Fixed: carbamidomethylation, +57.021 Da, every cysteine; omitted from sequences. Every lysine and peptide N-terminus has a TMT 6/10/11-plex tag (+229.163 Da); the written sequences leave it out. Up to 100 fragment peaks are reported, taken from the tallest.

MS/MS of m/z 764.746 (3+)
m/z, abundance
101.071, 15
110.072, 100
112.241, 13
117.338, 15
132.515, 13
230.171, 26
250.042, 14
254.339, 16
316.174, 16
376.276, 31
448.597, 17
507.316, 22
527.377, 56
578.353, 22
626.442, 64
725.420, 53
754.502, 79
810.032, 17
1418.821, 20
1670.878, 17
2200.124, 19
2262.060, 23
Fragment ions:
| m/z | ion |
|---|---|
| 376.276 | y1 |
| 507.316 | y2 |
| 578.353 | y3 |
| 725.420 | y4 |
| 527.377 | b3 |
| 626.442 | b4 |
| 754.502 | b5 |
| 101.071 | imm. Q |
| 110.072 | imm. H |
| 230.171 | intact tag |
Ranked matches: {"ALLVQHESSNQMFAMK": "very likely, 90%"}
Theoretical neutral mass: 2291.2172 Da
Matched intensity: 70%
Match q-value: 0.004
Protein's organism: Homo sapiens

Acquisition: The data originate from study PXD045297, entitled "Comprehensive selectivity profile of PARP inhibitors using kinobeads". Organism of origin: Homo sapiens. Experimental condition: material: lysate mix of HEK293, K-562, HepG2 cells and placenta; method: kinobeads pull-down, TMT labelled. The proteins underwent trypsin digestion.